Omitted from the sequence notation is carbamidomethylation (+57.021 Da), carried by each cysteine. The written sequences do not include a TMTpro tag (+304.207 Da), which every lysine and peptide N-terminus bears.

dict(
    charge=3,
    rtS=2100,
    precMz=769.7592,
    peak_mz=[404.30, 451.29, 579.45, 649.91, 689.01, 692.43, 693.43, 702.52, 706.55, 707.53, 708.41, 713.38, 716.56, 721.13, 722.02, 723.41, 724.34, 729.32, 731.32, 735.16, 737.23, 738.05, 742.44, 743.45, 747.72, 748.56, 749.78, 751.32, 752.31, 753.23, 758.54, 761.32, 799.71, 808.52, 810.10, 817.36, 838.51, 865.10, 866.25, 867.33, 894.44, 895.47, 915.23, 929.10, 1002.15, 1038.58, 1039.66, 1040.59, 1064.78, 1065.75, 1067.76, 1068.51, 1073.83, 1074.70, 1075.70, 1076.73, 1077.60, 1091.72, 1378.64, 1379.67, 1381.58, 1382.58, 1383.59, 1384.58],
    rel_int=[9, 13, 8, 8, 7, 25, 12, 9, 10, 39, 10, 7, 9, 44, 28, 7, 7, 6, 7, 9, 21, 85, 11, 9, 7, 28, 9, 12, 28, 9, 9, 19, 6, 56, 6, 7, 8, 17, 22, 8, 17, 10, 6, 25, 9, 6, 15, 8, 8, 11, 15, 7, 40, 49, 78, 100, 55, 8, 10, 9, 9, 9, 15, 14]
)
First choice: SSNASDKDSDLQK (99%)
Modifications: only the fixed ones
Chemical formula: C78[13C]21H166N20[15N]6O35
Monoisotopic mass: 2306.2536 Da
Error: +1.0 ppm
Backbone bonds with an ion: 9 of 12
Source protein: A-kinase anchor protein 11 (AKAP11, Q9UKA4)
Organism: Homo sapiens
Measured neutral mass: 2306.256 Da
Stretches of unproven order: S1-S2, N3-S5
Marked peaks:
451.29 y1
579.45 y2
692.43 y3
404.30 y4^2
894.44 y5
721.13 y7^2
915.23 y11^2
751.32 b5
866.25 b6
649.91 b7^2
707.53 b8^2
808.52 b10^2
865.10 b11^2
929.10 b12^2
723.41 a5
693.43 y3 13C
867.33 b6 13C
895.47 y5 13C

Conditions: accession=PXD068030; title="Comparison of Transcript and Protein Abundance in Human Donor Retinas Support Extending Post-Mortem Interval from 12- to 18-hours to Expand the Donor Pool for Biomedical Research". The analysed material came from Homo sapiens. The sample: material: retina (macular punch inferior to fovea); mixed in multiplex: post-mortem interval 12 h and 18 h, 7 donors; fraction: high pH fraction 23% acetonitrile. Proteolysis: trypsin. Run on Orbitrap Eclipse, fragmented with CID. Low-resolution MS/MS; allow 0.5 m/z on fragment masses.